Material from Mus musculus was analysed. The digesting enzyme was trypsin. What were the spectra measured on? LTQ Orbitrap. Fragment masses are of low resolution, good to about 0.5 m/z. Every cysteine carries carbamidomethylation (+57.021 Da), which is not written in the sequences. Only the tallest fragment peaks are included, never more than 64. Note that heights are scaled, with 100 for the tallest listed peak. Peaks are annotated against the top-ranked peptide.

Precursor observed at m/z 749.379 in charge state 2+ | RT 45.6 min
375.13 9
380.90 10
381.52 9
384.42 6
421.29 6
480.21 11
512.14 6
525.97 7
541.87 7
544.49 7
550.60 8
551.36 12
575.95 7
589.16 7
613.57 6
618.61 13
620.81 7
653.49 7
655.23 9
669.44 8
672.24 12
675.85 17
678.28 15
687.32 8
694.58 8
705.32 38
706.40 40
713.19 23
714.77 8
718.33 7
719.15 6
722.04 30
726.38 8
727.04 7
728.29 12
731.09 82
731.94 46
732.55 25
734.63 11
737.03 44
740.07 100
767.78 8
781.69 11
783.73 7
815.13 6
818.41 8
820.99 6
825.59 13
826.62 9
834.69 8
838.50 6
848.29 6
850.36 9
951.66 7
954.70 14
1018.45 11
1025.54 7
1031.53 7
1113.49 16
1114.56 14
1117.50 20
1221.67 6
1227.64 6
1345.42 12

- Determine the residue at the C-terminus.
  The residue is lysine (K).

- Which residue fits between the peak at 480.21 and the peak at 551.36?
  With a residue mass of 71.04, alanine (A) matches the gap of 71.15.

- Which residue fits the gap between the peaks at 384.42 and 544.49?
  Spacing 160.07 -> cysteine (C) with carbamidomethylation, residue mass 160.03.

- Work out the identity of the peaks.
  y4	480.21
y5 +A	551.36
y10	954.70
y12 +LC	1227.64
y13 2+ +Q	678.28
b4	384.42
b5 +C	544.49
b7 +GA	672.24
b11	1018.45
b12 +V	1117.50
b14 +VE	1345.42
y13-H2O 2+	669.44
b7-NH3	655.23
a9	848.29
p-H2O 2+	740.07

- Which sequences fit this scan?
  AAQLCGAGM(+15.99)AAVVEK(+6.02), 0.99

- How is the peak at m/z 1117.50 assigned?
  The peak at m/z 1117.50 belongs to b12, i.e. the first 12 residues (AAQLCGAGMAAV), charge 1+.

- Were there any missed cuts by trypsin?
  Count: 0.

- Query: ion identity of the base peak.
  The ion p-H2O 2+ gives the peak at m/z 740.07; it corresponds to the whole peptide after loss of water.